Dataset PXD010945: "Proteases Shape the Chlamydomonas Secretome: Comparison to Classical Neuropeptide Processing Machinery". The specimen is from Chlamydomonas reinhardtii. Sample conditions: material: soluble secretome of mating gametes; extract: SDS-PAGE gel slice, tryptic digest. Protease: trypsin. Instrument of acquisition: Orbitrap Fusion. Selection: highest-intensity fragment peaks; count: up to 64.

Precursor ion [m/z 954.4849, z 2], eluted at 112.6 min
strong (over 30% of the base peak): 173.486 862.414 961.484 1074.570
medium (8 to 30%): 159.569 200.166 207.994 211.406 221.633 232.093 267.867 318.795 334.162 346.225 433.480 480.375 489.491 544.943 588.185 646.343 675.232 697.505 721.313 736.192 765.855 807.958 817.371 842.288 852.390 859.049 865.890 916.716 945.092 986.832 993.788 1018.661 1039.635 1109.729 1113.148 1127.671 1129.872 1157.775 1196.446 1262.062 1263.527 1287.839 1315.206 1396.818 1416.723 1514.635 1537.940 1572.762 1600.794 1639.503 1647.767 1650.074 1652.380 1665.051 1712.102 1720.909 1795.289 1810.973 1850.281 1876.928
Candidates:
1) SGSIFDNILVTDDLEAAK: very likely
Mods: none | Explained intensity: 24% | Bonds covered: 7 of 17 | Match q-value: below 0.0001 | Protein's organism: Chlamydomonas reinhardtii | Precursor neutral mass: 1906.955 Da | Stretches of unproven order: S1-S3, I4-F5, D6-N7, T11-D12, D13-K18
Ions assigned: b3 = 232.093; y6 = 646.343; b7 = 721.313; b8-NH3 = 817.371; y8 = 862.414; y9 = 961.484; y10 = 1074.570; y13 = 1416.723